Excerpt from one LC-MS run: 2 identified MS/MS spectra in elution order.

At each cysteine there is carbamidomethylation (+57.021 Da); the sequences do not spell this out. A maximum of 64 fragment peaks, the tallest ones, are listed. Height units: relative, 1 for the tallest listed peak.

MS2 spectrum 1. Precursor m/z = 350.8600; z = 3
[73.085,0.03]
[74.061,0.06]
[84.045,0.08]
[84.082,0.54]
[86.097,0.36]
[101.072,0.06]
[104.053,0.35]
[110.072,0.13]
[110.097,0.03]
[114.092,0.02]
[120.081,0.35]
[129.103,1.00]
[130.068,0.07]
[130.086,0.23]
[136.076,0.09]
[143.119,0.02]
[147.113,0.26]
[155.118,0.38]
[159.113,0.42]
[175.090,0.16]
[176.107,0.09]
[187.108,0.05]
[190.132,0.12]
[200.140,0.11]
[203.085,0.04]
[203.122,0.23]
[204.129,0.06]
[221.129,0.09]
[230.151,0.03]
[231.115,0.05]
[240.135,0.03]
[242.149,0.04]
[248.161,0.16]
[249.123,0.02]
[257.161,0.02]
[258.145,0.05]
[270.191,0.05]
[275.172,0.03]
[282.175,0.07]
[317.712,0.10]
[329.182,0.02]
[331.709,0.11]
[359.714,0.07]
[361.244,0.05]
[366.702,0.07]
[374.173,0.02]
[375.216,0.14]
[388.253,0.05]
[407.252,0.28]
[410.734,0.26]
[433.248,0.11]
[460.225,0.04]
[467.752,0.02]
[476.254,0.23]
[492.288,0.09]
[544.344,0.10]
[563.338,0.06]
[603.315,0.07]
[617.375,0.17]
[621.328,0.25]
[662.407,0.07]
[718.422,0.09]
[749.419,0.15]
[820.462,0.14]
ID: VMAKEMLTK
Confidence: 0.90
Calculated mass: 1049.5613 Da; Mass error: -3.0 ppm; Neutral mass: 1049.558 Da
Assignments:
147.113,y1
74.061,y1++
248.161,y2
361.244,y3
492.288,y4
621.328,y5
749.419,y6
375.216,y6++
820.462,y7
410.734,y7++
476.254,y8++
231.115,b2
129.103,y1-H2O
130.086,y1-NH3
230.151,y2-H2O
603.315,y5-H2O
366.702,y6-NH3++
203.122,a2
329.182,int. AKE
374.173,int. EML
460.225,int. MAKE
84.045,immonium E-H2O
84.082,immonium K-NH3
86.097,immonium L/I
104.053,immonium M

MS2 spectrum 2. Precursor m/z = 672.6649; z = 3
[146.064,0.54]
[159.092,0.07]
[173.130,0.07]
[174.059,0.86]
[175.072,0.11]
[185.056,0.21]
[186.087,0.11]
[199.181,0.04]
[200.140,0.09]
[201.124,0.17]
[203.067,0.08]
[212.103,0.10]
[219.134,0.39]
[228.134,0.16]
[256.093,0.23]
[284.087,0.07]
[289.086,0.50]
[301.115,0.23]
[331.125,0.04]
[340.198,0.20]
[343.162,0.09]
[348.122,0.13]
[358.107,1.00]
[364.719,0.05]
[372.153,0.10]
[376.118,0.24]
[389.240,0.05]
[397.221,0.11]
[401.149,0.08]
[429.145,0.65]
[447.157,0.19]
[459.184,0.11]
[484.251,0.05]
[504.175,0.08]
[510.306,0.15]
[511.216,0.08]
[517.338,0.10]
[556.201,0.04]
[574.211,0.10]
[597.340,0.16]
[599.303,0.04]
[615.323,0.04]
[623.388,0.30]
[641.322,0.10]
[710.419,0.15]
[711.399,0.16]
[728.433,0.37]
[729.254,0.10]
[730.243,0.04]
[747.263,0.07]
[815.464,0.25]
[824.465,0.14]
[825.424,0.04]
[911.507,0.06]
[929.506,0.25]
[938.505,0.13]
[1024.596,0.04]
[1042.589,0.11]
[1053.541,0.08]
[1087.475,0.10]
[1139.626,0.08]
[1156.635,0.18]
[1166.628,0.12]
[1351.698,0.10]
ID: [Acetyl]-MDSAGQDINLNSPNKGLLS
Confidence: 0.99
Calculated mass: 2014.9630 Da; Mass error: +4.9 ppm; Neutral mass: 2014.973 Da
Assignments:
219.134,y2
389.240,y4
517.338,y5
728.433,y7
364.719,y7++
815.464,y8
929.506,y9
1042.589,y10
1156.635,y11
174.059,b1
289.086,b2
376.118,b3
447.157,b4
504.175,b5
747.263,b7
1087.475,b10
201.124,y2-H2O
710.419,y7-H2O
711.399,y7-NH3
358.107,b3-H2O
429.145,b4-H2O
729.254,b7-H2O
730.243,b7-NH3
146.064,a1
348.122,a3
175.072,int. DS-CO
185.056,int. DS-H2O
186.087,int. GQ
200.140,int. IN-CO
203.067,int. DS
212.103,int. PN
228.134,int. IN
301.115,int. GQD
331.125,int. DSAG
340.198,int. PNK
343.162,int. DIN
372.153,int. AGQD
397.221,int. PNKG
510.306,int. PNKGL
623.388,int. PNKGLL

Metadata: Source species: Homo sapiens. The peptide ions were fragmented by HCD.